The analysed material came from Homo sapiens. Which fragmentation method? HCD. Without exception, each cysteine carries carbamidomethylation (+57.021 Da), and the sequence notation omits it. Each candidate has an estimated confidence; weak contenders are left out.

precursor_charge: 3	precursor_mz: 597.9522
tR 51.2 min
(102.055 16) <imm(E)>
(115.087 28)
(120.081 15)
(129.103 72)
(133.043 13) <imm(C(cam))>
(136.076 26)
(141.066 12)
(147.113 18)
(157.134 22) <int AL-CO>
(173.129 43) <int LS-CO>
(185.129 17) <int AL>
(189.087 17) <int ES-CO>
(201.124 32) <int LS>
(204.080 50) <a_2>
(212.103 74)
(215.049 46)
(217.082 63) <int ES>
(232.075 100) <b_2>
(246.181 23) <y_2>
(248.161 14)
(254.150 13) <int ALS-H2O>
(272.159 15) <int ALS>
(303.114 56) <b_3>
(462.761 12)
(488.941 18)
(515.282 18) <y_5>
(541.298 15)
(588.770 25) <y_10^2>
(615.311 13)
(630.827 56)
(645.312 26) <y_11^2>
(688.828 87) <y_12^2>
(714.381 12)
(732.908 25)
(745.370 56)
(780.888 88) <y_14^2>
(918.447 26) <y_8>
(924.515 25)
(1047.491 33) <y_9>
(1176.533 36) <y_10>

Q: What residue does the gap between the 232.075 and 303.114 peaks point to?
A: A gap of 71.039 fits alanine (A), residue mass 71.037.

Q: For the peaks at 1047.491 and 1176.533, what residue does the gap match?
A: Peak-to-peak difference 129.042; matches glutamate (E), residue mass 129.043.

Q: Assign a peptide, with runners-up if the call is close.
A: ACALSIEESCRPGDKV
How sure: confident